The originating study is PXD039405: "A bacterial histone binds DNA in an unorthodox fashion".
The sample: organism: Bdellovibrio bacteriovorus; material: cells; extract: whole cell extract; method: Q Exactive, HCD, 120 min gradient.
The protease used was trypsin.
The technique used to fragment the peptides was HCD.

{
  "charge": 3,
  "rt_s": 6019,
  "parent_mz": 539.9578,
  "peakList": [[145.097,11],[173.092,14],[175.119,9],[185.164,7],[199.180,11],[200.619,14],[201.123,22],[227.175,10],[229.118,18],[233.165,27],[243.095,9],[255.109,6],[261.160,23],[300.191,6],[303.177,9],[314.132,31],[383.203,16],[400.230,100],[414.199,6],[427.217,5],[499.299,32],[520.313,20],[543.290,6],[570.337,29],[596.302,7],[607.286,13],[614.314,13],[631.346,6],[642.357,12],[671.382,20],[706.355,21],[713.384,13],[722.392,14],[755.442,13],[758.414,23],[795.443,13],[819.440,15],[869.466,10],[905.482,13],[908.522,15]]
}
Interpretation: VEGQSIVFSTAVPAGR [99%]
PTMs: none | Chemical formula: C71H116N20O23 | Share of listed intensity explained: 57% | Bonds covered: 11 of 15 | From protein: VWFA domain-containing protein (B9G79_15300, A0A1Z3NBI4) | Residues: 349-364 | Species: Bdellovibrio bacteriovorus | Measured neutral mass: 1616.852 Da | Order not shown by the fragments: V1-E2, G3-Q4, S5-I6, A14-G15
Fragment assignments:
int. TA-CO: 145.097
int. TA: 173.092
y1: 175.119
y4(2+): 200.619
a2: 201.123
b2: 229.118
int. SIV: 300.191
y3: 303.177
y4-NH3: 383.203
y4: 400.230
b4: 414.199
y5: 499.299
y6: 570.337
b6-H2O: 596.302
b6: 614.314
y7: 671.382
b7: 713.384
y8: 758.414
y9: 905.482